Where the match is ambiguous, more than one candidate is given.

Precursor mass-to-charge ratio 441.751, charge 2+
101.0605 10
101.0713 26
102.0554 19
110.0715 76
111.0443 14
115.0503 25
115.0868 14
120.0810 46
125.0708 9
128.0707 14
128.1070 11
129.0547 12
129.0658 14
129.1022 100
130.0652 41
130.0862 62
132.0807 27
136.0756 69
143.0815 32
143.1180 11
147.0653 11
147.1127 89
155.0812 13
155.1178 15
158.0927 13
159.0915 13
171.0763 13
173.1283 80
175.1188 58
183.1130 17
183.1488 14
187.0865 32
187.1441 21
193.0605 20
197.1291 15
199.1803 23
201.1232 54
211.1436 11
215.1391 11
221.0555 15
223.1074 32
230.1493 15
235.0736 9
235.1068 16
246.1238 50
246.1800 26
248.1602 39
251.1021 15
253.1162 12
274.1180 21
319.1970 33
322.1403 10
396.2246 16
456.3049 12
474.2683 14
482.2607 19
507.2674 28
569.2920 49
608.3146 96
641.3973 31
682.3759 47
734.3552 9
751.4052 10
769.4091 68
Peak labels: y1-H2O = 129.10, y1-NH3 = 130.09, imm Y = 136.08, y1 = 147.11, a2 = 173.13, b2-H2O = 183.11, b2 = 201.12, y2-H2O = 230.15, y2 = 248.16, y3 = 319.20, internal SYA = 322.14, y4 = 482.26, y5 = 569.29, y6 = 682.38, y7-H2O = 751.41, y7 = 769.41
ID: LSLSYATK
ID confidence: 0.99
Mods: none | Chemical formula: C40H67N9O13 | Theoretical neutral mass: 881.4858 Da | Explained intensity: 41% | Cleavages seen: 7 of 7 | Precursor neutral mass: 881.487 Da | Order taken from the database: none

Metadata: The sample comes from Drosophila melanogaster. The protease here was trypsin. MS2 spectra: HCD, acquired on Q Exactive.